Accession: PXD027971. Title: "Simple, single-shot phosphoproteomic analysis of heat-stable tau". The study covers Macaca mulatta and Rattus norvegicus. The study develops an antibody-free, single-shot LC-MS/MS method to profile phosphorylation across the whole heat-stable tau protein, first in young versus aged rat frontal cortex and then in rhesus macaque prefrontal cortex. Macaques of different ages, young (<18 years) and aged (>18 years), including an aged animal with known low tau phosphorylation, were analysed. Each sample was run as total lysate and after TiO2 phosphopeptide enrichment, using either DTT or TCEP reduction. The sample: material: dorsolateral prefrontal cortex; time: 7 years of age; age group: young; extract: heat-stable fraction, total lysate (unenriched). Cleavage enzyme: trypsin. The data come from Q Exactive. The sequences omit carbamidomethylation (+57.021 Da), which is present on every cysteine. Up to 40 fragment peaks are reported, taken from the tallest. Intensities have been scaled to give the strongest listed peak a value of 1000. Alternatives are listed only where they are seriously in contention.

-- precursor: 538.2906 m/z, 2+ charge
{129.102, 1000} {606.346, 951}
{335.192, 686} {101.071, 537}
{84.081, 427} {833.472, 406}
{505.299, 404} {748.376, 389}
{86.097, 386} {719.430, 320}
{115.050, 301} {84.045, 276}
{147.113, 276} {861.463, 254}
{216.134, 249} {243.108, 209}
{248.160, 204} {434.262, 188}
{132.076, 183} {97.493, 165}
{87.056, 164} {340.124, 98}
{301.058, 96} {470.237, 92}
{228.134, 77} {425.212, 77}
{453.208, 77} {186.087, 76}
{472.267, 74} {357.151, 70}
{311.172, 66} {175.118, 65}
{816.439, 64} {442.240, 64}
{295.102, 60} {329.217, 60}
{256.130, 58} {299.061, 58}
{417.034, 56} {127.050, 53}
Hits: {"GGQNLTAVSTK": "99%"}
Molecular formula: C44H78N14O17 | Share of listed intensity explained: 80% | Bond coverage: 9 of 10 | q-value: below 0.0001 | Order taken from the database: none
Fragment matches: imm. Q-NH3 at 84.045, imm. K-NH3 at 84.081, imm. L/I at 86.097, a2 at 87.056, imm. Q at 101.071, b2 at 115.050, y1-H2O at 129.102, y1 at 147.113, int. GQ at 186.087, int. NL at 228.134, b3 at 243.108, y2 at 248.160, y3 at 335.192, b4-NH3 at 340.124, b4 at 357.151, y4 at 434.262, a5 at 442.240, b5-NH3 at 453.208, b5 at 470.237, y9-H2O^2+ at 472.267, y5 at 505.299, y6 at 606.346, y7 at 719.430, y8-NH3 at 816.439, y8 at 833.472